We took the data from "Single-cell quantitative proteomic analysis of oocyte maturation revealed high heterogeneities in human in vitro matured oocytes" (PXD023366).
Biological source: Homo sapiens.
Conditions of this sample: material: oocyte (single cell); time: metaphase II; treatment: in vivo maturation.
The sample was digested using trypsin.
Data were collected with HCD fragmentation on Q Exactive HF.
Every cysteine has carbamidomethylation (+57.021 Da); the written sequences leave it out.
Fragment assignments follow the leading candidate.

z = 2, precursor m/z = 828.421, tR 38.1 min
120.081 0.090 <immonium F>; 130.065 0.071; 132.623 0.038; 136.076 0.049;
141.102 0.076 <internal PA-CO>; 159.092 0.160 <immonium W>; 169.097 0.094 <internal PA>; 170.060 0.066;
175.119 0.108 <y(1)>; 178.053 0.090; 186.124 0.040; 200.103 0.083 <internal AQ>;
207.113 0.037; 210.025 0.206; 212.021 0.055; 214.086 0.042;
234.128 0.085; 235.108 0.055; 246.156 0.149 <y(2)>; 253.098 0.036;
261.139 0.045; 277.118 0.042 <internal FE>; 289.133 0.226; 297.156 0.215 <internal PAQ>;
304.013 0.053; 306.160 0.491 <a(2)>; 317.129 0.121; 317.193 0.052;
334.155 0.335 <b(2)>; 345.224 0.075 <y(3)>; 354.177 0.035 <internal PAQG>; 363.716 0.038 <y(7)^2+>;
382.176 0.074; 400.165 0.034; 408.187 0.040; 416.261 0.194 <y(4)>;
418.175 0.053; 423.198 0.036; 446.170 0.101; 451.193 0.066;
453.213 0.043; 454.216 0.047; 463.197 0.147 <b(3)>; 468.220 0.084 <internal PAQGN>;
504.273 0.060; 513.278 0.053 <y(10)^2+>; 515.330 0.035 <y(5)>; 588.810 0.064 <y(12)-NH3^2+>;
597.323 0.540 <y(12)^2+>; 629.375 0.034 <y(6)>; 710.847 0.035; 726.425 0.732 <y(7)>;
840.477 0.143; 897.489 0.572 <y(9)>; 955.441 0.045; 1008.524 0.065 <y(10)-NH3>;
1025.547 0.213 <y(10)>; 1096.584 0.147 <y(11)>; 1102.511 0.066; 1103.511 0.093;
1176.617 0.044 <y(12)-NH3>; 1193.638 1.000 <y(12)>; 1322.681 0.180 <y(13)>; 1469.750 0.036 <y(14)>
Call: WFEPAQGNPNVAVAR
How sure: 99%
Modified residues: none
Calculated mass: 1654.8216 Da
Explained intensity: 73%
Backbone bonds with an ion: 13 of 14
Source protein: Sperm-egg fusion protein Juno (IZUMO1R, A6ND01)
Organism: Homo sapiens
Order not shown by the fragments: G7-N8